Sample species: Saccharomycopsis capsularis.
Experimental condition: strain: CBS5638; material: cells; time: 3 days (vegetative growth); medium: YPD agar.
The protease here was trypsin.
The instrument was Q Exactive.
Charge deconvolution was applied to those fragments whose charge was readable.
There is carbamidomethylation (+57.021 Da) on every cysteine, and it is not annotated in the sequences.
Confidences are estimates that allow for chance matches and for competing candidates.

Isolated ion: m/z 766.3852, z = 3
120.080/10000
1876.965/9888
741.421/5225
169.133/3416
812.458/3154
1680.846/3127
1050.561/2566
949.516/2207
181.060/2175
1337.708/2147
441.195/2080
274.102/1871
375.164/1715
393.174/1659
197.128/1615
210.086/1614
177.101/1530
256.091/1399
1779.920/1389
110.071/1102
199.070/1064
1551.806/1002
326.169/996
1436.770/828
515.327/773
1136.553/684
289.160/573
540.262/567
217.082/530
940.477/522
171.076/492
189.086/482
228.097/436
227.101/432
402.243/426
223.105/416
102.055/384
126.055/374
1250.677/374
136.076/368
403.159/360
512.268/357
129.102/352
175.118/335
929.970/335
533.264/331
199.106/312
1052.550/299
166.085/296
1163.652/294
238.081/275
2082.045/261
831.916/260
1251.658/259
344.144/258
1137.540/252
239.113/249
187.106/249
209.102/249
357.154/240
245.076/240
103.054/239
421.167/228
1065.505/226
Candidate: none found